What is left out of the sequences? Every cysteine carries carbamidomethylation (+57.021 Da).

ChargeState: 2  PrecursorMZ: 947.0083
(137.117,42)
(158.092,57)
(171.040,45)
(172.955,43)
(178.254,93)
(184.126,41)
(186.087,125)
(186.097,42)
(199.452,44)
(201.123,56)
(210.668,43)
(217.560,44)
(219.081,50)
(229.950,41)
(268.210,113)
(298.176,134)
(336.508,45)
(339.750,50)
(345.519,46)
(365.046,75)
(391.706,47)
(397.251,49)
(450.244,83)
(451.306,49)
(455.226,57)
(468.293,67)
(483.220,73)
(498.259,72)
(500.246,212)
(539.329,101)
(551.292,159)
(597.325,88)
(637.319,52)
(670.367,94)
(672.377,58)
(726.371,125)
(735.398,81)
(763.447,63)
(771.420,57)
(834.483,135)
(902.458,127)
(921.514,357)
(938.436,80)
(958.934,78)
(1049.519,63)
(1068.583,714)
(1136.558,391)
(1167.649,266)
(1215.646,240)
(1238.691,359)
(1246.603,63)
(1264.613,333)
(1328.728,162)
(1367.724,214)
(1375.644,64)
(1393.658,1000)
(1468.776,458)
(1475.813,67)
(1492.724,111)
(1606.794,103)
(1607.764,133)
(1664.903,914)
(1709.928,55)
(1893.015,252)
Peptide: DLPVTEAVFSALVTGHAR[Label:13C(6)15N(4)] - 99%
Mods: a heavy SILAC label on R18
Elemental formula: C78[13C]6H135N19[15N]4O26
Mass error: -0.6 ppm
Cleavages seen: 11 of 17
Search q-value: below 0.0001
Source protein: Leucine-rich PPR motif-containing protein, mitochondrial (LRPPRC, P42704)
Position in protein: 227-244
Organism: Homo sapiens
Order taken from the database: D1-L2, P3-V4, L12-V13, G15-R18
Fragment assignments: 450.244 is y4 | 551.292 is y5 | 763.447 is y7 | 834.483 is y8 | 921.514 is y9 | 1068.583 is y10 | 1167.649 is y11 | 1238.691 is y12 | 1367.724 is y13 | 1468.776 is y14 | 1664.903 is y16 | 726.371 is b7 | 637.319 is b6-18 | 201.123 is a2 | 298.176 is a3 | 1893.015 is prec | 498.259 is PVTEA internal | 597.325 is PVTEAV internal

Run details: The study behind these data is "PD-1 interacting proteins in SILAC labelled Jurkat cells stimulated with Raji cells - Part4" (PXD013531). Organism of origin: Homo sapiens. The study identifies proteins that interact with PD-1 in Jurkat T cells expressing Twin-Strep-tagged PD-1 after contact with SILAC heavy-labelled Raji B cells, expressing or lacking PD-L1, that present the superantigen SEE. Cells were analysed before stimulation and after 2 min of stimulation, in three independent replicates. Sample conditions: strain: Jurkat T cells with heavy-labelled Raji B cells; material: PD-1-OST affinity-purified complexes from cell lysate; extract: Strep-Tactin affinity purification. Digestion: trypsin. Instrument = Orbitrap Fusion Lumos. Fragments with a clear isotope pattern were recalculated as singly charged ions.